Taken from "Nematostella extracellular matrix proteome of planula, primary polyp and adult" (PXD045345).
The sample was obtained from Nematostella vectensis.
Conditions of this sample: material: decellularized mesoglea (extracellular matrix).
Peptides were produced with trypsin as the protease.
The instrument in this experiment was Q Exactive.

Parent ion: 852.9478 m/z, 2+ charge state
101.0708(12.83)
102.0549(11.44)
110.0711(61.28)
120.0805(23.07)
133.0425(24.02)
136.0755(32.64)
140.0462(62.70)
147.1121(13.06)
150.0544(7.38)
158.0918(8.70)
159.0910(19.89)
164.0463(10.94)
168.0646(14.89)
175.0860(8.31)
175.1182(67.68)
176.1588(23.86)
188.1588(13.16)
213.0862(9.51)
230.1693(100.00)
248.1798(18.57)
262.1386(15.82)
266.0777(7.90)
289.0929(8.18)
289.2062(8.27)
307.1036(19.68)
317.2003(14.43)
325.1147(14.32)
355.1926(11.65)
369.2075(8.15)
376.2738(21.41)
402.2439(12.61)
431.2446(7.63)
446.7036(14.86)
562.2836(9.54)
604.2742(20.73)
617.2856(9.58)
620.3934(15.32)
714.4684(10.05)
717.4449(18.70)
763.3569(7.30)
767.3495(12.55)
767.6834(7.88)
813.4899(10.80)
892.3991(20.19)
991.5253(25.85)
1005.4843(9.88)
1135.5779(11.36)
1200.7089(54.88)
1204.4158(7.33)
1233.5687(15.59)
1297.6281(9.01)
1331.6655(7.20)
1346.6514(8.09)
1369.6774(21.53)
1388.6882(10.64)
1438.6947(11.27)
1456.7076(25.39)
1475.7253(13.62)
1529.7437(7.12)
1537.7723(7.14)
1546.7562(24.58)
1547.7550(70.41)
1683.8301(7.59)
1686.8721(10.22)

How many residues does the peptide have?
The peptide is 14 residues long.

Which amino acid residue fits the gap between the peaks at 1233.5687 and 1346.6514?
The observed gap, 113.0827, agrees with the residue mass of leucine or isoleucine (L/I), 113.0841.

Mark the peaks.
102.05 imm. E | 158.09 y1-NH3 | 175.12 y1 | 230.17 cleaved tag | 289.21 a1 | 317.20 b1 | 431.24 b3 | 562.28 b4 | 763.36 b6 | 813.49 y7 | 892.40 b7 | 1005.48 b8 | 1233.57 b10 | 1331.67 y12 | 1346.65 b11 | 1388.69 y13

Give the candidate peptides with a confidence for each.
[+229.1629]-SGGMSNELNNIIAR (confident, 99%)

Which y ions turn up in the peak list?
y1, y7, y12 and y13.